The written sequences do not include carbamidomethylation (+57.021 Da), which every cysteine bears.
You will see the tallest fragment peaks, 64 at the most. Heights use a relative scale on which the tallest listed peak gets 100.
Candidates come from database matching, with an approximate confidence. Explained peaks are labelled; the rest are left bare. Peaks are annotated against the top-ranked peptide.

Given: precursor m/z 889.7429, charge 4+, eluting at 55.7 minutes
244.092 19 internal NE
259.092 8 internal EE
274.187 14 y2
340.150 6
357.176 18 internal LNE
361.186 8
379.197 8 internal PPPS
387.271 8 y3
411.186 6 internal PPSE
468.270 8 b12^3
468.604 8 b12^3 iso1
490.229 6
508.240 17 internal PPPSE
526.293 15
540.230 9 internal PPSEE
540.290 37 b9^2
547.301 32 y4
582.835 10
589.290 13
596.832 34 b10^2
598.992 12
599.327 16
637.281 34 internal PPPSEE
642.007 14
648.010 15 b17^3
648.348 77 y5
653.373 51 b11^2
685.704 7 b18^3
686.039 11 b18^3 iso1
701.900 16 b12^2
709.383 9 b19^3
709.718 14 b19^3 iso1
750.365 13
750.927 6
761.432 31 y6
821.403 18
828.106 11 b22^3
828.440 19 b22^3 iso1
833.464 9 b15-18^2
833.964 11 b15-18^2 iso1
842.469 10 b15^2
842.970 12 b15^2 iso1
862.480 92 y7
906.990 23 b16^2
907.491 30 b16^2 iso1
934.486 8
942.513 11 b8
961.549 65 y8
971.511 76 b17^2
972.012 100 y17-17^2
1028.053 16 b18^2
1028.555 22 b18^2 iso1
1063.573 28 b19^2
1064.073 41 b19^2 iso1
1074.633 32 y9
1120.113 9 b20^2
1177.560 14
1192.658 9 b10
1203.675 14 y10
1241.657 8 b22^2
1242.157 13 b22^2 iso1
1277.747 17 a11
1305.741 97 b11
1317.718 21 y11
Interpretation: VNTFRPQVHLLPPPSEELALNELVTLTCLVR
Reliability: very strong, 99%
Lower-ranked matches: nothing close
Modifications: only the fixed ones
Matched intensity: 89%
Backbone bonds with an ion: 20 of 30
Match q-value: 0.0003
Neutral mass: 3554.942 Da
Order not fixed by the main ion series: V1-V8, P13-S15, V30-R31

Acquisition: Protease used: trypsin. Acquisition: HCD on Q Exactive.